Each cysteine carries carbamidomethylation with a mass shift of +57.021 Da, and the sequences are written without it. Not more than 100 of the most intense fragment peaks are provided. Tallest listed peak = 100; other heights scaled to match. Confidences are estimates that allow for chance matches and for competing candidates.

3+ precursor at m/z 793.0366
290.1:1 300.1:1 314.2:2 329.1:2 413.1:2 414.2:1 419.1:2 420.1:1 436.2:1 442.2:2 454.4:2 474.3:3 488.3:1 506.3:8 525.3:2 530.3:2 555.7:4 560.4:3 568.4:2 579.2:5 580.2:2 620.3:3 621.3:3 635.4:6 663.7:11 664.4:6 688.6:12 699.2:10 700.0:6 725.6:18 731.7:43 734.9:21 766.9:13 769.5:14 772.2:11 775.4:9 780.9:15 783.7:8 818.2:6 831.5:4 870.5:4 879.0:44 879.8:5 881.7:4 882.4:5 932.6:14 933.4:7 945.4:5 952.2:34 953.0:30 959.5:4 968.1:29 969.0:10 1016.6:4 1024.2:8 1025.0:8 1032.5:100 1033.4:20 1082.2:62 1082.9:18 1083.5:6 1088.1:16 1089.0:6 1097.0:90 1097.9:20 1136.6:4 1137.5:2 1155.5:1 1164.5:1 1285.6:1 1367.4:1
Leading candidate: ALECFCQAASEVGK(+8.01)EEFLDR(+10.01)
ID confidence: high, 99%
Not ruled out: none
Formula: C88[13C]12H155N21[15N]6O35S2; Calculated monoisotopic mass: 2376.0845 Da; Mass error: +1.5 ppm; Intensity explained: 51%; Bond coverage: 11 of 19; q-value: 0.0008; Protein: Nuclear pore complex protein Nup160 (NUP160, Q12769); Protein positions: 926-945; Species: Homo sapiens; Residues whose order the peaks leave open: C6-Q7, E11-V12, G13-E16, F17-R20
Peak labels: y17++ = 1032.5, y18++ or b19++ = 1097.0, y15++ = 879.0, y18+++ = 731.7, y16++ = 952.2, y13++ = 734.9, b19-H2O++ or y18-H2O++ = 1088.1, y19+++ = 769.5, y17+++ = 688.6, y11++ = 663.7, y12++ = 699.2, y8++ = 506.3, y16+++ = 635.4, b5 = 621.3, b4 = 474.3, y10++ = 620.3, y4 = 560.4, b3 = 314.2

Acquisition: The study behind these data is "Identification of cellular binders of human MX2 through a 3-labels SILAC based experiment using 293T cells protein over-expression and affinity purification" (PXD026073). Material from Homo sapiens was analysed. Sample conditions: strain: 293T; material: cell lysate; extract: streptavidin affinity purification. The digestion used trypsin. Source instrument: LTQ Orbitrap Velos. Fragment masses are of low resolution, good to about 0.5 m/z.